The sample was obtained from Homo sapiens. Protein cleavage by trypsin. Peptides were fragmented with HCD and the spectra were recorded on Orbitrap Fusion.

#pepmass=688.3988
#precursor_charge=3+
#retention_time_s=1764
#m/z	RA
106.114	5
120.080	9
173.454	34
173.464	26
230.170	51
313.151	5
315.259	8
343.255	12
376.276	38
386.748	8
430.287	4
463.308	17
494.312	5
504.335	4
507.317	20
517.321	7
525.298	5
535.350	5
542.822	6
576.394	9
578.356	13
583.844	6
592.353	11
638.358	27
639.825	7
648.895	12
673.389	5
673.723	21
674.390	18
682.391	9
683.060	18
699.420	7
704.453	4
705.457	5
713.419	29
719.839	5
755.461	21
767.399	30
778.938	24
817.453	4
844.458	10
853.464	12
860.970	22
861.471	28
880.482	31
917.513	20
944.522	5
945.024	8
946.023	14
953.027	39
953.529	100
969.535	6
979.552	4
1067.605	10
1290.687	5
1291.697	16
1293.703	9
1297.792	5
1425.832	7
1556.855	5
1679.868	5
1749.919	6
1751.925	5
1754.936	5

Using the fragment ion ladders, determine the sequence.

With m/z 688.3988 and charge 3+, the precursor has a neutral mass of 2062.175 Da.

Here is the y series, read from the C-terminus and starting from water plus a proton (19.018):
y1 376.276: +357.258 = K(+229.16)
y2 507.317: +131.041 = M
y3 638.358: +131.041 = M
y4 767.399: +129.041 = E
y5 880.482: +113.083 = L/I
y6 979.552: +99.070 = V
y ion 1291.697: +312.145 = unidentified residues
Difference between MH+ and the last y ion: 771.48 = unidentified residues

From a start of one proton (1.007), the b ions read from the N-terminal end:
b1 343.255: +342.248 = L/I with the terminal +229.16
b2 430.287: +87.032 = S
b3 517.321: +87.034 = S
b ion 1425.832: +908.511 = unidentified residues
MH+ - H2O - last b ion: 619.34 = unidentified residues

From b 517.321, y 1291.697 and the neutral mass: 255.17 = a gap that fits R + V (order open)

Combined: (tmt)-LSS(255.17 Da)(312.145 Da)VLEMMK(tmt). These steps give only the mass of each gap. Mass does not tell L from I, so L stands for either.

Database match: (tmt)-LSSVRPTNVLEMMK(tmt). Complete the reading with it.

- VR: calculated 255.170, observed 255.17
- PTN: calculated 312.143, observed 312.145
The peptide's calculated mass is 2062.168 Da.

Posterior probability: 99%
Labelled peaks:
| m/z | ion |
|---|---|
| 230.170 | tag ion |
| 313.151 | int(PTN) |
| 315.259 | a1 |
| 343.255 | b1 |
| 376.276 | y1 |
| 386.748 | b5^2 |
| 430.287 | b2 |
| 507.317 | y2 |
| 517.321 | b3 |
| 542.822 | b8^2 |
| 583.844 | b9-NH3^2 |
| 592.353 | b9^2 |
| 638.358 | y3 |
| 648.895 | b10^2 |
| 682.391 | precursor-H2O^3 |
| 713.419 | b11^2 |
| 755.461 | b5-NH3 |
| 767.399 | y4 |
| 778.938 | b12^2 |
| 817.453 | y12^2 |
| 844.458 | b13^2 |
| 860.970 | y13^2 |
| 861.471 | y13^2 iso1 |
| 880.482 | y5 |
| 979.552 | y6 |
| 1067.605 | b8-NH3 |
| 1291.697 | y9 |
| 1425.832 | b11 |